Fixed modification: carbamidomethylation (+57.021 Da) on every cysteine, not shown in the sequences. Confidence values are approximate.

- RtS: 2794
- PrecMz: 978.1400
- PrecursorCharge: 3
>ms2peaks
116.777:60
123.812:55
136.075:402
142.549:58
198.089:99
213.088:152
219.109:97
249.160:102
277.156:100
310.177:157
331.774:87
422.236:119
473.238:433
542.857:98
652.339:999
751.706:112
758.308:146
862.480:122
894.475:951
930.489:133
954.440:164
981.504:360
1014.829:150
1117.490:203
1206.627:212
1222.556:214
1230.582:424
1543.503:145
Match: (ac)-VSGDYGHPVYIVQDGPPQSPPNIYYK (90%)
Formula: C136H194N32O41 | Calculated mass: 2931.4079 Da | Precursor mass error: -3.3 ppm | Explained intensity: 73% | Bond coverage: 10 of 25 | From protein: Ephrin-B3 (EFNB3, Q15768) | Position in protein: 314-339 | Taxon: Homo sapiens | Precursor neutral mass: 2931.398 Da | Order not shown by the fragments: V1-H7, P8-V9, V12-G15, P17-Q18, P20-I23, Y25-K26
Peak annotations: 136.075 = Imm-Y, 249.160 = int. YI-CO, 277.156 = int. YI, 310.177 = y2, 473.238 = y3, 652.339 = y11(2+), 758.308 = b7, 894.475 = y7, 954.440 = b9, 981.504 = y8, 1117.490 = b10, 1206.627 = y10, 1230.582 = b11

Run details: Species: Homo sapiens. The proteins underwent trypsin digestion. Peptide fragmentation: HCD.